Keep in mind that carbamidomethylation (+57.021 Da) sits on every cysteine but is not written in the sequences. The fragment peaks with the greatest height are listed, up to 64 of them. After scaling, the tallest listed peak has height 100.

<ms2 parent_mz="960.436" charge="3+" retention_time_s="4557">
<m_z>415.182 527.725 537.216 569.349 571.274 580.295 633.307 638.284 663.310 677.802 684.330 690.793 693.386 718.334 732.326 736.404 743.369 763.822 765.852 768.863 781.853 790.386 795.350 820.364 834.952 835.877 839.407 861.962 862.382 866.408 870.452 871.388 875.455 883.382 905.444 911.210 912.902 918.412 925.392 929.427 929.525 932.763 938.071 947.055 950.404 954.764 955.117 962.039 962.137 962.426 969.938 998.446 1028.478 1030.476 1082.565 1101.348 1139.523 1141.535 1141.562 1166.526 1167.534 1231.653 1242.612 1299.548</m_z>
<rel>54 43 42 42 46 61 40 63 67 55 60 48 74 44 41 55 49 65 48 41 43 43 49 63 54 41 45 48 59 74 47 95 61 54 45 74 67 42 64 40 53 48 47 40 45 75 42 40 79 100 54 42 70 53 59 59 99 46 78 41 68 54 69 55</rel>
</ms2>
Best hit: DEAVMLVNHQATGDVCTLMMCLQDK, probability 90%
Formula: C117H195N33O41S5 | Matched intensity: 17% | Cleavages seen: 6 of 24 | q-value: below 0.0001 | From protein: Acyl-CoA:lysophosphatidylglycerol acyltransferase 1 (LPGAT1, Q92604) | Position in protein: 93-117 | Measured neutral mass: 2878.286 Da | Order not fixed by the main ion series: D1-V4, L6-V15, T17-L18, C21-K25
Assignments: 415.182 -> b(4), 663.310 -> y(5), 732.326 -> b(14)-H2O++, 912.902 -> b(17)-NH3++, 925.392 -> y(7), 954.764 -> prec-NH3+++, 1139.523 -> y(9), 1167.534 -> y(20)++, 1299.548 -> y(10)

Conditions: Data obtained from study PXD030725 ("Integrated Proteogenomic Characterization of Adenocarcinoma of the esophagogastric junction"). Taxon: Homo sapiens. Experimental condition: material: esophagogastric junction tissue. Peptides were generated by digestion with trypsin. What were the spectra measured on? autoflex.